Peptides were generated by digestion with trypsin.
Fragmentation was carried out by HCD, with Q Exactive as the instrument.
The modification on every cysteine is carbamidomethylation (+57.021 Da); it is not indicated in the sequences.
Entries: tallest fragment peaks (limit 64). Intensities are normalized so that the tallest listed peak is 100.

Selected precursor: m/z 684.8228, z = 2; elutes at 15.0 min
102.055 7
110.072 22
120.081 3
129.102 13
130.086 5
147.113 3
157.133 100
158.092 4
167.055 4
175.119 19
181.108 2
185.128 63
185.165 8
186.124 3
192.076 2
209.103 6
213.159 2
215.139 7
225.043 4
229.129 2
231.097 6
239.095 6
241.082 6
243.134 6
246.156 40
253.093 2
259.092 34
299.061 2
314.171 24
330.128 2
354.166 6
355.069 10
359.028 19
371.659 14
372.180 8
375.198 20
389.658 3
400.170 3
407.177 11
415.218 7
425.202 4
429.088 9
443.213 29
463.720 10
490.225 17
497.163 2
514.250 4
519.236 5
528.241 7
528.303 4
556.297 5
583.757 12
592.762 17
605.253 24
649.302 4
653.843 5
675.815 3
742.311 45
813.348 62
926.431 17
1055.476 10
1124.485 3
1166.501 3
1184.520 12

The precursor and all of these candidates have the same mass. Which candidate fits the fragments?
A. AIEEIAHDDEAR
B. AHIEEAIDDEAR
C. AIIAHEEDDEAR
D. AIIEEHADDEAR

A, which is AIEEIAHDDEAR. In terms of matched b and y ions, the counts are 20 for A, 7 for B, 9 for C and 12 for D.

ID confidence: confident, 99%
Fragment ions:
a2	157.133
b2	185.128
y7	813.348
y6	742.311
y2	246.156
internal EE	259.092
b4	443.213
y5	605.253
b3	314.171
imm H	110.072
y3	375.198
y1	175.119
y8	926.431
y10^2	592.762
y4	490.225
y6^2	371.659
y10	1184.520
y10-H2O^2	583.757
y7^2	407.177
y9	1055.476
y8^2	463.720
y9^2	528.241
a4	415.218
imm E	102.055
internal IE-CO	215.139
internal AH	209.103
internal IE	243.134
internal EE-CO	231.097
internal EE-H2O	241.082
y9-H2O^2	519.236
b5	556.297
b4-H2O	425.202
y11^2	649.302
y1-NH3	158.092
a5	528.303
prec-H2O^2	675.815
y10-H2O	1166.501
internal HD	253.093
internal AH-CO	181.108
internal HDDE	497.163
y2-NH3	229.129